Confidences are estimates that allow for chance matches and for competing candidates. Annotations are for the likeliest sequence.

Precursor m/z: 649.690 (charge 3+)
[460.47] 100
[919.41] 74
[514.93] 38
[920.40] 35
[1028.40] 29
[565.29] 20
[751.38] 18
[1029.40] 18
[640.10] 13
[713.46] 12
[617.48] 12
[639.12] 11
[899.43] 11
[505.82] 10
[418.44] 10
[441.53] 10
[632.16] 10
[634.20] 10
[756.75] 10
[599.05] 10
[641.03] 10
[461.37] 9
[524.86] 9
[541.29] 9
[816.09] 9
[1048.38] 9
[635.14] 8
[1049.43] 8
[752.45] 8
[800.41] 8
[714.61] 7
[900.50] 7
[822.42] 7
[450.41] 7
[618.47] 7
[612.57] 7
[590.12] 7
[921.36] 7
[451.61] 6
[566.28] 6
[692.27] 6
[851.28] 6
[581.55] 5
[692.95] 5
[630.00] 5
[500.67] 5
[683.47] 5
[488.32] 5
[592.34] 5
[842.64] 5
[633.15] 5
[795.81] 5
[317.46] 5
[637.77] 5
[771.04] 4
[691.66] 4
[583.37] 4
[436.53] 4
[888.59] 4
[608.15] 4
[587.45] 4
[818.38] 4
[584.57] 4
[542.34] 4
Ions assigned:
  418.44 y4
  565.29 y5
  751.38 y7
  822.42 y8
  919.41 y9
  460.47 y9(2+)
  1048.38 y10
  524.86 y10(2+)
  541.29 b5
  713.46 b7
  800.41 b8
  899.43 b9
  450.41 b9(2+)
  1028.40 b10
  514.93 b10(2+)
  599.05 b12(2+)
  816.09 b16(2+)
  634.20 y6-H2O
  505.82 b10-H2O(2+)
  542.34 b5+i
  566.28 y5+i
  714.61 b7+i
  752.45 y7+i
  900.50 b9+i
  920.40 y9+i
  1029.40 b10+i
Rank 1: ALKEVATSVEPAVSFTAAR
Match confidence: 99%
Calculated monoisotopic mass: 1946.0473 Da | Matched intensity: 66% | Bonds covered: 10 of 18 | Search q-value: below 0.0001

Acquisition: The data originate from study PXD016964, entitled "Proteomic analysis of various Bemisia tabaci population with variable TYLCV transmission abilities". The biological source of the sample is Bemisia tabaci. Adults ground in liquid nitrogen, TCA-acetone precipitation, urea solubilisation, DTT reduction, MMTS blocking, trypsin digestion, SPE desalting; nanoLC C18 on LTQ Orbitrap Velos, top-10 DDA, triplicate injections with blanks. Experimental condition: material: whole adult insects; medium: cotton seedlings. Proteolysis: trypsin. The experiment used LTQ Orbitrap Velos as its mass spectrometer. Fragments were measured at unit resolution, so match them within 0.5 m/z.